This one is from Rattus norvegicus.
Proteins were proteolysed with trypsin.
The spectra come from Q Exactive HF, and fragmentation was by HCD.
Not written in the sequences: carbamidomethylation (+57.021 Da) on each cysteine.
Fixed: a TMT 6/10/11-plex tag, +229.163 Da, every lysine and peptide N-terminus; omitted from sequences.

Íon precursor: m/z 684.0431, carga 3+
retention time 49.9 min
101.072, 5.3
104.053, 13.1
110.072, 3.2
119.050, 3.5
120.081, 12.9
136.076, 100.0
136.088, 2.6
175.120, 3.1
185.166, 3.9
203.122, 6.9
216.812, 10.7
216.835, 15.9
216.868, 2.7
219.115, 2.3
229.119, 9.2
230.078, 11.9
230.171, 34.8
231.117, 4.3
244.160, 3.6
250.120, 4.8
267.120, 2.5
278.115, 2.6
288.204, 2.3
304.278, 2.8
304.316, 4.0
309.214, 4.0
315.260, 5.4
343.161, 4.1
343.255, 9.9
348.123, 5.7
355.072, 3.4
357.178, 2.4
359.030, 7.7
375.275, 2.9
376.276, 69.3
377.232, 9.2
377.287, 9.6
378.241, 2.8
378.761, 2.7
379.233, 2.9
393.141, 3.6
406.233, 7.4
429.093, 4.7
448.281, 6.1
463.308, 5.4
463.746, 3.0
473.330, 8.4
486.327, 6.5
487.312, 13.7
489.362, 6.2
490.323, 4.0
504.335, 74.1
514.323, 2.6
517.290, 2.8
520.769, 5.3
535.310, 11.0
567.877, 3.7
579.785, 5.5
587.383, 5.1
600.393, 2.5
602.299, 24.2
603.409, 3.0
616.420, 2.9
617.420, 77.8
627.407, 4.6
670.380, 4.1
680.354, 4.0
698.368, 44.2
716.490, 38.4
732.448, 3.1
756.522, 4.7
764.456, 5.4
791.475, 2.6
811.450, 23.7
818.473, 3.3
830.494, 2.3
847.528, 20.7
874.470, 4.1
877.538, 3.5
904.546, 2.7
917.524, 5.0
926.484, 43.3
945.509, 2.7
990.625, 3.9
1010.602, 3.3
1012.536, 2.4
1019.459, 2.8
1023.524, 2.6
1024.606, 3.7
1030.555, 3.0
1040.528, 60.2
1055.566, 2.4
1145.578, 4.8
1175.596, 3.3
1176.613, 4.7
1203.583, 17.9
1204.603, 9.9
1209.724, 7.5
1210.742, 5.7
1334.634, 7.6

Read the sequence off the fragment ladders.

From precursor m/z 684.0431 and charge 3+, the neutral mass comes to 2049.107 Da.

With water plus a proton (19.018) as the starting point, the y ladder from the C-terminus reads:
y1 376.276: +357.258 = K(+229.16)
y2 504.335: +128.059 = Q
y3 617.420: +113.085 = L/I
y4 716.490: +99.070 = V
y5 847.528: +131.038 = M
y6 1010.602: +163.074 = Y
Remaining mass between the last y ion and MH+: 1039.51 = an unread stretch

In the b series, reading runs from the N-terminus and begins at a proton (1.007):
b2 448.281: +447.274 = tentatively A + F, after taking off the terminal +229.16, order unknown
b3 535.310: +87.029 = S
b4 698.368: +163.058 = Y
b5 811.450: +113.082 = L/I
b6 926.484: +115.034 = D
b7 1040.528: +114.044 = N
b8 1203.583: +163.055 = Y
b9 1334.634: +131.051 = M

Reading, N- to C-terminus: <447.274>SYLDNYMVLQK (unresolved stretches are given as masses). Read L as L or I.

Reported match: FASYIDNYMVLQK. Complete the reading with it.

447.274: (+229.16)-FA, 447.268 by calculation
Total: 2049.101 Da calculated, 2049.107 Da from the precursor.

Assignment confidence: firm, 99%
Assigned peaks: 101.072 is imm. Q; 104.053 is imm. M; 120.081 is imm. F; 136.076 is imm. Y; 203.122 is int. MV-CO; 229.119 is int. ID; 230.078 is int. DN; 230.171 is intact tag; 231.117 is int. MV; 244.160 is y2-NH3²⁺; 250.120 is int. NY-CO; 278.115 is int. NY; 309.214 is y3²⁺; 343.161 is int. IDN; 376.276 is y1; 393.141 is int. DNY; 448.281 is b2; 486.327 is y2-H2O; 487.312 is y2-NH3; 504.335 is y2; 535.310 is b3; 600.393 is y3-NH3; 617.420 is y3; 670.380 is a4; 698.368 is b4; 716.490 is y4; 811.450 is b5; 830.494 is y5-NH3; 847.528 is y5; 926.484 is b6; 1010.602 is y6; 1012.536 is a7; 1040.528 is b7; 1175.596 is a8; 1203.583 is b8; 1334.634 is b9
Probably co-isolated: LFIGMISK, charge 2, m/z 683.93; its peaks: 463.308 is y2; 490.323 is b2; 603.409 is b3; 764.456 is y5; 791.475 is b5; 877.538 is y6; 1024.606 is y7